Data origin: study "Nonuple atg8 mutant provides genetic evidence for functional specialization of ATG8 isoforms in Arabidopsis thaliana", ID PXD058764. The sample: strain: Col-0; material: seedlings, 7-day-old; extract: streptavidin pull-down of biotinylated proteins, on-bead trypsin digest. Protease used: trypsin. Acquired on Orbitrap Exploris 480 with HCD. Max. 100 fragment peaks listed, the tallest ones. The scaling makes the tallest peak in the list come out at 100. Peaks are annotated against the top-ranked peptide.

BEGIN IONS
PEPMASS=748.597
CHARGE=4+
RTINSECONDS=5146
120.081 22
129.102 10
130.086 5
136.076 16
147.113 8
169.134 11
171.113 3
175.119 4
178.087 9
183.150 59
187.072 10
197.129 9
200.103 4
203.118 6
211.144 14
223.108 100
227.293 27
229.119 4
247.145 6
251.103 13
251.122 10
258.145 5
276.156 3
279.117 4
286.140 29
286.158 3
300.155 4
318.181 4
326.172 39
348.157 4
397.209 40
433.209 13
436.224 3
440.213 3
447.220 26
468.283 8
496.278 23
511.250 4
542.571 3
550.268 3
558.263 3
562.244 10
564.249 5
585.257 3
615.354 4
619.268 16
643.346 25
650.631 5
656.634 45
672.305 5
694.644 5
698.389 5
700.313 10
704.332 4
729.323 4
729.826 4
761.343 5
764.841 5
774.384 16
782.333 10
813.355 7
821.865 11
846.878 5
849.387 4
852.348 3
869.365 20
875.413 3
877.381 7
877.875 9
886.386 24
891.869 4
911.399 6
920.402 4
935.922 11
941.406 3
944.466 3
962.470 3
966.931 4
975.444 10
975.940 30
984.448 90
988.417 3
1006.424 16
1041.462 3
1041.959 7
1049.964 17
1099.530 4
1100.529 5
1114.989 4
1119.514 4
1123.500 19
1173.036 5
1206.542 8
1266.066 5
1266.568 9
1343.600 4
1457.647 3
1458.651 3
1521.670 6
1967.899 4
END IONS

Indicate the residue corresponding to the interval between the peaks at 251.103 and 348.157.
The step is 97.054; proline (P) has residue mass 97.053 and matches it.

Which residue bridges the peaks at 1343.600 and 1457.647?
Gap 114.047: asparagine (N), residue mass 114.043.

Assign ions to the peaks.
147.113 y(1) +K
276.156 y(2) +E
447.220 y(4) +GN
562.244 y(5) +N[Deamidated]
619.268 y(6) +G
782.333 y(7) +Y
869.365 y(8) +S
1006.424 y(9) +H
1119.514 y(10) +I
1206.542 y(11) +S
1343.600 y(12) +H
672.305 y(12)^2+
1457.647 y(13) +N
729.323 y(13)^2+
764.841 y(14)^2+ +A
821.865 y(15)^2+ +N
886.386 y(16)^2+ +E
935.922 y(17)^2+ +V
1967.899 y(18) +P
984.448 y(18)^2+
656.634 y(18)^3+
1049.964 y(19)^2+ +M
700.313 y(19)^3+
1123.500 y(20)^2+ +F
1173.036 y(21)^2+ +V
1266.066 y(23)^2+ +DA
251.103 b(2) +SY
348.157 b(3) +P
129.102 y(1)-H2O
130.086 y(1)-NH3
258.145 y(2)-H2O
988.417 y(9)-H2O
813.355 y(15)-NH3^2+
877.381 y(16)-H2O^2+
877.875 y(16)-NH3^2+
975.444 y(18)-H2O^2+
975.940 y(18)-NH3^2+
1041.462 y(19)-NH3^2+
1114.989 y(20)-NH3^2+
223.108 a(2)
169.134 PV-CO internal
171.113 AV internal
183.150 PI-CO internal
187.072 DA internal
197.129 PV internal
211.144 PI internal
229.119 ID internal
247.145 VF internal
251.122 FM-CO internal
279.117 FM internal
286.140 DAV internal
300.155 IDA internal
318.181 AVF internal
326.172 PID internal
397.209 PIDA internal
433.209 DAVF internal
440.213 PVEN internal
496.278 PIDAV internal
511.250 PVENA internal
643.346 PIDAVF internal
120.081 F immonium
136.076 Y immonium
729.826 y(13)^2+ 13C
1041.959 y(19)-NH3^2+ 13C
1266.568 y(23)^2+ 13C
1458.651 y(13) 13C

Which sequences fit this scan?
SYPIDAVFMPVENANHSIHSYGN[Deamidated]GNEK
Confidence in the match: 98%